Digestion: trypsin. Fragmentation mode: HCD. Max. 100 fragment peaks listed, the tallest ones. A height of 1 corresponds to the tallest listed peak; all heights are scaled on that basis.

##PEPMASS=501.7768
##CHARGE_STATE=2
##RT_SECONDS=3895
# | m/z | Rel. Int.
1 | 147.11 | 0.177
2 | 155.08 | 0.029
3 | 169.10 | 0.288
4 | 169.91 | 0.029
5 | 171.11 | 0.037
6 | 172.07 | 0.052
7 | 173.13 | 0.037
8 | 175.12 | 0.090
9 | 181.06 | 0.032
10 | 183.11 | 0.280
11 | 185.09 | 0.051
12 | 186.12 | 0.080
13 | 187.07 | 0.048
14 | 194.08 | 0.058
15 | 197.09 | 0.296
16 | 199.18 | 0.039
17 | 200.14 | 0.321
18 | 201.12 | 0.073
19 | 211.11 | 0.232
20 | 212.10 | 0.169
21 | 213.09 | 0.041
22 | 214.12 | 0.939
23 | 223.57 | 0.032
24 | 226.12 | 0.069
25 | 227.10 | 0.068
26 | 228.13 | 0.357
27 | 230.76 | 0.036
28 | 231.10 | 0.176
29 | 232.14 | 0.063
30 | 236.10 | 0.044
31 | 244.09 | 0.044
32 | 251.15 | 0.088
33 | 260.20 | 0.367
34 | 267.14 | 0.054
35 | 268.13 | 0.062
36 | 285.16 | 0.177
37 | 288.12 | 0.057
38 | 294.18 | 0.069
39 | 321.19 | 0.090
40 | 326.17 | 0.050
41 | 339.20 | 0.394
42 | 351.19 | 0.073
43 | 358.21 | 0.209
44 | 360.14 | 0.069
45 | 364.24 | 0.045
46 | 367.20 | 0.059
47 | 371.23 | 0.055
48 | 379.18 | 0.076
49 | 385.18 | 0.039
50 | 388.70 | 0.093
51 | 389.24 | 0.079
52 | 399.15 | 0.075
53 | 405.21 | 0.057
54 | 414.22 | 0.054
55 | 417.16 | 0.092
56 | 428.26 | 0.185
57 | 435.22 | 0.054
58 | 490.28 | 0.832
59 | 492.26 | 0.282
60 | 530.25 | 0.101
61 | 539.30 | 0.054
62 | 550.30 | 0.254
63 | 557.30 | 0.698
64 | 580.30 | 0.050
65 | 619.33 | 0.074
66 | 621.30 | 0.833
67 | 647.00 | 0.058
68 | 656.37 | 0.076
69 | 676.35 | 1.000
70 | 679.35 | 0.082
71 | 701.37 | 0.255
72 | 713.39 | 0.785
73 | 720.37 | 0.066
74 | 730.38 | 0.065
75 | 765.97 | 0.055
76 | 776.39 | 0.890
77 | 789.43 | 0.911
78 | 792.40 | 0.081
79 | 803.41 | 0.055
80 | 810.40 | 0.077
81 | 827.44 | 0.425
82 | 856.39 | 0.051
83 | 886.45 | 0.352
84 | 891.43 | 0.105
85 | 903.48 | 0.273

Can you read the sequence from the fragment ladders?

Since the precursor at m/z 501.7768 has charge 2+, its neutral mass is 1001.539 Da.

Reading from the C-terminal end, the y series starts at water plus a proton (19.018):
y1 147.11: +128.09 = K
y2 260.20: +113.09 = L/I
y3 389.24: +129.04 = E
y4 490.28: +101.04 = T
y5 619.33: +129.05 = E
y6 676.35: +57.02 = G
y7 789.43: +113.08 = L/I
y8 903.48: +114.05 = N
The last y ion falls 99.07 short of MH+, which corresponds to V

The spectrum matches VNLGETEIK, whose calculated mass is 1001.539 Da. The mass differences alone cannot distinguish L from I.

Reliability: 0.99
Marked peaks: 147.11 -> y1, 186.12 -> a2, 197.09 -> b2-17, 214.12 -> b2, 260.20 -> y2, 285.16 -> internal NLG, 288.12 -> internal GET, 360.14 -> internal ETE, 367.20 -> b4-17, 371.23 -> y3-18, 389.24 -> y3, 417.16 -> internal GETE, 490.28 -> y4, 619.33 -> y5, 676.35 -> y6, 789.43 -> y7, 886.45 -> y8-17, 903.48 -> y8